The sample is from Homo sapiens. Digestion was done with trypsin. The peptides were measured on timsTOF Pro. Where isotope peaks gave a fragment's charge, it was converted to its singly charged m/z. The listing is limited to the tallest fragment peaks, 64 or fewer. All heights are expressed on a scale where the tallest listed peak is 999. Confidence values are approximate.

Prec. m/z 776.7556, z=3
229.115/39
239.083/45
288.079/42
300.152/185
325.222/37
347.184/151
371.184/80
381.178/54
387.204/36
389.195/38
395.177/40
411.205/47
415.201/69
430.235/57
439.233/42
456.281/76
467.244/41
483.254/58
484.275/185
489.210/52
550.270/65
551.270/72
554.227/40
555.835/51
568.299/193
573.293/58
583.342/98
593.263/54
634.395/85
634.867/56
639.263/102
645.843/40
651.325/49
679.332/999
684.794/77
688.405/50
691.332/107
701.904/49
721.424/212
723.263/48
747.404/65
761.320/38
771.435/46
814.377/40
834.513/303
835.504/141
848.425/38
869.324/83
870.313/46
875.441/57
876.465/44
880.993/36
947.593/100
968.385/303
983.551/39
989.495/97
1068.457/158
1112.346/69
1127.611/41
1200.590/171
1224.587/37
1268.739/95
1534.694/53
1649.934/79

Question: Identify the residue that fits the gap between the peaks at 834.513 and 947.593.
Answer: Peak-to-peak difference 113.080; matches leucine or isoleucine (L/I), residue mass 113.084.

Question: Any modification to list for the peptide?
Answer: No, none.

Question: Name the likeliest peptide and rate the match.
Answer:
  HVQWQPVGGATGYILSYKPVK, almost certain

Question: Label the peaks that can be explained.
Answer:
634.395  y5
721.424  y6 +S
834.513  y7 +L
947.593  y8 +I
555.835  y9++ +Y
1268.739  y11 +TG
634.867  y11++
1649.934  y16
551.270  b4
679.332  b5 +Q
875.441  b7 +PV
989.495  b9 +GG
691.332  b13++
325.222  y3-H2O
880.993  y17-NH3++
347.184  b3-H2O
1200.590  b12-H2O
483.254  internal PVGGAT

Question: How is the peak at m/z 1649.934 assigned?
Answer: That's y16 at m/z 1649.934, in other words the last 16 residues (PVGGATGYILSYKPVK), charge 1+.

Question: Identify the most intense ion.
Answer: m/z 679.332 is b5: the first 5 residues (HVQWQ), charge 1+.

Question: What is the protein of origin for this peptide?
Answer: Collagen alpha-1(XII) chain (COL12A1, Q99715), residues 1491 to 1511.